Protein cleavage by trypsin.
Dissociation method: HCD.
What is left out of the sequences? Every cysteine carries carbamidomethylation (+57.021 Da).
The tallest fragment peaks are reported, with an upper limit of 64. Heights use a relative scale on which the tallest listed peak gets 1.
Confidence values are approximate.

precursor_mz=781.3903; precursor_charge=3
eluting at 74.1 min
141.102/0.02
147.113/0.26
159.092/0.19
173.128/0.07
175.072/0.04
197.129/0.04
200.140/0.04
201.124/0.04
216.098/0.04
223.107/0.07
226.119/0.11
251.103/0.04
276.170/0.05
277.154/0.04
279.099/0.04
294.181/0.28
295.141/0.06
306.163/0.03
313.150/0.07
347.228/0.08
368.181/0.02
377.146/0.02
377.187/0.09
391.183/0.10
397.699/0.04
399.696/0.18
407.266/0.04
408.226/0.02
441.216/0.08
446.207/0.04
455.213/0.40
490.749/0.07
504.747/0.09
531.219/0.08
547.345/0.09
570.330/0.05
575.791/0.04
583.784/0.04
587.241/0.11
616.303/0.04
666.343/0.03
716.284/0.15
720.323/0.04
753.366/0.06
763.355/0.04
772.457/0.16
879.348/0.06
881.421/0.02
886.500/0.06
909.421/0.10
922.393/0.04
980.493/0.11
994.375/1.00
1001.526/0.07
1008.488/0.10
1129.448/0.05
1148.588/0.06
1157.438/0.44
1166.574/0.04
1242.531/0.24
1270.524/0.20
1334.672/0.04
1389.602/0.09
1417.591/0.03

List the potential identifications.
DSDGRIHQVWFDNPQSISLK
Reliability: 0.99
Other possibilities: none

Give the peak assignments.
b8(2+) (455.213), y1 (147.113), imm W (159.092), y7 (772.457), a9 (980.493), b9 (1008.488), b8 (909.421), b7(2+) (391.183), y5 (547.345), b9(2+) (504.747), y3 (347.228), b5 (531.219), int. PQS (313.150), y9 (1001.526), y8 (886.500), y10 (1148.588), int. PQS-H2O (295.141), b8-H2O(2+) (446.207), b7-H2O (763.355), b12-NH3(2+) (720.323), y11 (1334.672), a2 (175.072), int. FDN (377.146), a8 (881.421)

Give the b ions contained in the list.
b5, b7, b8 and b9.